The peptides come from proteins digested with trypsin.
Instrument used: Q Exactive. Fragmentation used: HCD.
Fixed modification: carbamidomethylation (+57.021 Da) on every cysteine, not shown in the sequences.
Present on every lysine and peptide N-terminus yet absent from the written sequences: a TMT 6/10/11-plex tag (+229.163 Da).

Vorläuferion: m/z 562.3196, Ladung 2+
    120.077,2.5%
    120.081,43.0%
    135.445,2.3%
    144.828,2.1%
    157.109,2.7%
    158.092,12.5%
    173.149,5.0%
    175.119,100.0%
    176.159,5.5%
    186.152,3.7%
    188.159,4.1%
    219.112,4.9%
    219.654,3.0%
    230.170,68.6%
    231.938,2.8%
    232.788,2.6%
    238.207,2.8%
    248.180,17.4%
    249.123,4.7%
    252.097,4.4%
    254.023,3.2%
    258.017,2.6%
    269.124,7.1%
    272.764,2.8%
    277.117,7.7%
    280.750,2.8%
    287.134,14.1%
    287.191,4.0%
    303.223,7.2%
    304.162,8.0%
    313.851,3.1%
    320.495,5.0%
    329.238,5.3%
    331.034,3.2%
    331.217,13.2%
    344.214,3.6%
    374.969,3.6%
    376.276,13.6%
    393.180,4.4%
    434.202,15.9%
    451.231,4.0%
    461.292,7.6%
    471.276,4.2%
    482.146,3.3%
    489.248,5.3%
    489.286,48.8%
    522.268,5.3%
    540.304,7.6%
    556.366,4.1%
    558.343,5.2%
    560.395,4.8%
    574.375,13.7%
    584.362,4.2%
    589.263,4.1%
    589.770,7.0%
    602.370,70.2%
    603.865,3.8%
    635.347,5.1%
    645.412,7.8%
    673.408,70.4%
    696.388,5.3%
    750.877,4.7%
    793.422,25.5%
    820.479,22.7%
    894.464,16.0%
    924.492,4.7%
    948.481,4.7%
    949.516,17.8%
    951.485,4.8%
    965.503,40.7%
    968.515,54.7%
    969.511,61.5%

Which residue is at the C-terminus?
Arginine, symbol R.

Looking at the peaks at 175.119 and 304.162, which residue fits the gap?
Spacing 129.043 -> glutamate (E), residue mass 129.043.

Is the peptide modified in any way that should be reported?
None.

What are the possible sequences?
TGTLAFER
Assignment confidence: 99%

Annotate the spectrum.
  175.119 y1
  304.162 y2
  451.231 y3
  522.268 y4
  635.347 y5
  793.422 y7
  331.217 b1
  489.286 b3
  602.370 b4
  673.408 b5
  820.479 b6
  949.516 b7
  157.109 y1-H2O
  158.092 y1-NH3
  287.134 y2-NH3
  434.202 y3-NH3
  471.276 b3-H2O
  584.362 b4-H2O
  303.223 a1
  461.292 a3
  574.375 a4
  645.412 a5
  219.112 internal AF
  249.123 internal FE-CO
  277.117 internal FE
  120.081 Imm-F
  230.170 cleaved tag

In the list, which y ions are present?
y1, y2, y3, y4, y5 and y7.